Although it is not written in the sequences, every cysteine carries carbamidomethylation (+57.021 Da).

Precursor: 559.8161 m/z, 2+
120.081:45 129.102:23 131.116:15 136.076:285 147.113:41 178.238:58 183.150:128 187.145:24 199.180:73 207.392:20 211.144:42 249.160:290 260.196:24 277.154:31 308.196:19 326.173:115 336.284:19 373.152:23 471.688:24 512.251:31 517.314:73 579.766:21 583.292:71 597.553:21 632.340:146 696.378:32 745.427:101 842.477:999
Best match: YIPIDWALK, probability 0.50; YLPIDWALK, probability 0.50
Precursor neutral mass: 1117.618 Da
Fragment assignments (first sequence):
129.102 y(1)-H2O
136.076 immonium Y
147.113 y(1)
183.150 int(IP-CO)
211.144 int(IP)
249.160 a(2)
260.196 y(2)
277.154 b(2)
326.173 int(PID)
373.152 int(DWA)
512.251 int(PIDW)
517.314 y(4)
632.340 y(5)
745.427 y(6)
842.477 y(7)

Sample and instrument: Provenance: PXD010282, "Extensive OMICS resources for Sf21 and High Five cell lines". Species in the dataset: Spodoptera frugiperda and Trichoplusia ni. The sample: strain: High Five; material: cells; extract: tryptic peptides, high pH reversed-phase prefractionated; method: MaxQuant Andromeda peak list, HCD FTMS. Digestion: trypsin. Fragment peaks have been charge-reduced to 1+ wherever their charge could be determined.